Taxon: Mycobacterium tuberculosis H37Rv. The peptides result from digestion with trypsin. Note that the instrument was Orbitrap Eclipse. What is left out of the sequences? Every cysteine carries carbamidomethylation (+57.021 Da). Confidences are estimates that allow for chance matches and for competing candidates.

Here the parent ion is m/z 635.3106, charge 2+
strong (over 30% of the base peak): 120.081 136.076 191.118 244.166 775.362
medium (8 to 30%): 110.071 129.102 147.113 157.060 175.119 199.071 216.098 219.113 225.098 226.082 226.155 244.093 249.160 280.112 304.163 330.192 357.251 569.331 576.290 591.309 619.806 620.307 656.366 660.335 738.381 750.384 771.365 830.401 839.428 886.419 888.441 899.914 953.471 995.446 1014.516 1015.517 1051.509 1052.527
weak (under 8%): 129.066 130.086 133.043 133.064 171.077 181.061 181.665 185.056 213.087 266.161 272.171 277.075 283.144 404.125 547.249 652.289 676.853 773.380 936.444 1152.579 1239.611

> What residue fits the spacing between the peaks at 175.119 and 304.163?
Difference 129.044, in line with glutamate (E) (residue mass 129.043).

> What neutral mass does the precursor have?
1268.607 Da; that is (m/z − 1.00728) times 2.

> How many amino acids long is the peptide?
Peptide length = 10 residues.

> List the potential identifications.
AFYLDLQDER
Match probability: 99%

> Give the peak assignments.
175.119 = y1 +R; 304.163 = y2 +E; 547.249 = y4 +QD; 660.335 = y5 +L; 775.362 = y6 +D; 888.441 = y7 +L; 1051.509 = y8 +Y; 219.113 = b2 +AF; 191.118 = a2; 120.081 = F immonium; 136.076 = Y immonium
Looks chimeric with: NECFLSHKDDSPDLPK [z=3] - 147.113 = y1; 244.093 = b2; 244.166 = y2; 357.251 = y3; 404.125 = b3; 569.331 = y5; 656.366 = y6; 886.419 = y8; 1014.516 = y9